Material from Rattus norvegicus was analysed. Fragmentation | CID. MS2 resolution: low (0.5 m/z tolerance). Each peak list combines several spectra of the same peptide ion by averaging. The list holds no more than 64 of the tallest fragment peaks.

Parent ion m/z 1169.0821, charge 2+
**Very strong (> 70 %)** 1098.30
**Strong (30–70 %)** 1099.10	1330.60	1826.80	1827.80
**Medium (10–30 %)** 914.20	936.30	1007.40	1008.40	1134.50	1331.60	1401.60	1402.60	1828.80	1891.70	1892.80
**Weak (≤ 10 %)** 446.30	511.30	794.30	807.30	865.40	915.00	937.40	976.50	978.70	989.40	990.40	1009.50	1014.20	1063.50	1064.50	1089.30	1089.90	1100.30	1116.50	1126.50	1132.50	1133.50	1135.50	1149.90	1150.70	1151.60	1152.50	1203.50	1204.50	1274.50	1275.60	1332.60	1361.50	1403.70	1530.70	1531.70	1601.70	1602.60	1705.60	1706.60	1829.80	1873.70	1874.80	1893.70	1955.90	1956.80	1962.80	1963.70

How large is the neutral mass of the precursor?
2336.150 Da, where the mass equals 2 times (m/z − 1.00728).

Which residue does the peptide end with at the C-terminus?
The residue is glutamate (E).

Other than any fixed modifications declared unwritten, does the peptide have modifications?
Negative.

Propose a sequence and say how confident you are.
AAPAAEPQAEAPVASSEQSVAVKE
Match probability: 99%

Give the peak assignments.
1098.30 [y22++], 1330.60 [y13], 1826.80 [y18], 1827.80 [y18 isotope], 914.20 [y18++], 1331.60 [y13 isotope], 1401.60 [y14], 1007.40 [b11], 1402.60 [y14 isotope], 1134.50 [y11], 1891.70 [b20], 936.30 [b10], 1892.80 [b20 isotope], 1008.40 [b11 isotope], 1063.50 [y10], 511.30 [b6], 1530.70 [y15], 1135.50 [y11 isotope], 446.30 [y4], 937.40 [b10 isotope], 1531.70 [y15 isotope], 1601.70 [y16], 1274.50 [b14], 1133.50 [y23++], 976.50 [y9], 1064.50 [y10 isotope], 1203.50 [b13], 1602.60 [y16 isotope], 865.40 [y17++], 807.30 [b9], 1962.80 [b21], 1963.70 [b21 isotope], 1275.60 [b14 isotope], 1955.90 [y19], 1705.60 [b18], 1956.80 [y19 isotope], 1361.50 [b15], 1204.50 [b13 isotope], 989.40 [b11-H2O], 1116.50 [y11-H2O], 1706.60 [b18 isotope]